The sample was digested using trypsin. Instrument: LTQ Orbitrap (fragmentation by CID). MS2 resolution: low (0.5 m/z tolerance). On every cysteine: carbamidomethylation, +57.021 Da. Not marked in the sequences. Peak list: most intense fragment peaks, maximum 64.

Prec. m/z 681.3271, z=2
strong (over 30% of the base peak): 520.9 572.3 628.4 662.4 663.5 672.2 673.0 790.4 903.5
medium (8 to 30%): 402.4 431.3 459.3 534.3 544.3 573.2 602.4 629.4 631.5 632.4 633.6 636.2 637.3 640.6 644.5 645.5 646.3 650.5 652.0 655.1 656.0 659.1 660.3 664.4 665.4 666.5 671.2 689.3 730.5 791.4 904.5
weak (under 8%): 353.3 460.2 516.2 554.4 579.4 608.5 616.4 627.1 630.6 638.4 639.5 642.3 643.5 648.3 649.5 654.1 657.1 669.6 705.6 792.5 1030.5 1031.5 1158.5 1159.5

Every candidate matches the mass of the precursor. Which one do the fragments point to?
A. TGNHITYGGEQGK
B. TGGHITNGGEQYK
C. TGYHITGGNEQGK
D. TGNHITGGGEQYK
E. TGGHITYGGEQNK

TGYHITGGNEQGK, candidate C.

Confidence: 99%
Peak identities:
b4: 459.3
b4 isotope: 460.2
y10^2: 520.9
a5: 544.3
b5-H2O: 554.4
b5: 572.3
b5 isotope: 573.2
y11^2: 602.4
y6: 632.4
p-H2O^2: 672.2
y7: 689.3
b7: 730.5
y8: 790.4
y8 isotope: 791.4
y9: 903.5
y9 isotope: 904.5
b10: 1030.5
b10 isotope: 1031.5
b11: 1158.5
b11 isotope: 1159.5